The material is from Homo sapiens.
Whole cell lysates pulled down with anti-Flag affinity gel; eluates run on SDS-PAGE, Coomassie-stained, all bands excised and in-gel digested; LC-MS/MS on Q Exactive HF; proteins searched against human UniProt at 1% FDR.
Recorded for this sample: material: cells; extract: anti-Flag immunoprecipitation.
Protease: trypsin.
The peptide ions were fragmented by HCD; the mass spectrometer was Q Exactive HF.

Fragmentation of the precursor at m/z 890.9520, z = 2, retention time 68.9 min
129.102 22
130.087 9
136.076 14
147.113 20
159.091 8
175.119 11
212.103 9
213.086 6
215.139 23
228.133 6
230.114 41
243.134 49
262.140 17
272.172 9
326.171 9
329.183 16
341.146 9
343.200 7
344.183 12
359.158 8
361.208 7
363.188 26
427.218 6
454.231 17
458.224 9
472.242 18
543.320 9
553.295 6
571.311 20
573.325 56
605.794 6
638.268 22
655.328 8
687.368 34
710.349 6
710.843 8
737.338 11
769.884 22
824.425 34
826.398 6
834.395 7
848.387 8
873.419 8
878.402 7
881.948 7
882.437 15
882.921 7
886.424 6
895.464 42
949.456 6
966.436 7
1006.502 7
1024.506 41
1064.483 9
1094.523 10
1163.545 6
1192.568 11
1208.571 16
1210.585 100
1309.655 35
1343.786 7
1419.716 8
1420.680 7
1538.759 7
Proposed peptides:
1. LETQVWEAHNPLTDK | 99%
PTMs: none; Error: +5.8 ppm; Source protein: Metastasis-associated protein MTA1 (MTA1, Q13330); Position in protein: 194-208; Protein's organism: Homo sapiens; Neutral mass: 1779.889 Da
Fragment matches: 147.113 (y1), 262.140 (y2), 363.188 (y3), 573.325 (y5), 687.368 (y6), 824.425 (y7), 895.464 (y8), 1024.506 (y9), 1210.585 (y10), 605.794 (y10 2+), 1309.655 (y11), 655.328 (y11 2+), 1538.759 (y13), 769.884 (y13 2+), 243.134 (b2), 344.183 (b3), 472.242 (b4), 571.311 (b5), 886.424 (b7), 1094.523 (b9), 1208.571 (b10), 129.102 (y1-H2O), 130.087 (y1-NH3), 1006.502 (y9-H2O), 1192.568 (y10-H2O), 1420.680 (y12-NH3), 710.349 (y12-H2O 2+), 710.843 (y12-NH3 2+), 326.171 (b3-H2O), 454.231 (b4-H2O), 553.295 (b5-H2O), 215.139 (a2), 881.948 (parent-H2O 2+), 882.437 (parent-NH3 2+), 212.103 (NP internal), 228.133 (QV internal), 230.114 (TQ internal), 329.183 (TQV internal), 341.146 (ETQ-H2O internal), 359.158 (ETQ internal), 427.218 (PLTD internal), 458.224 (ETQV internal), 159.091 (immonium W)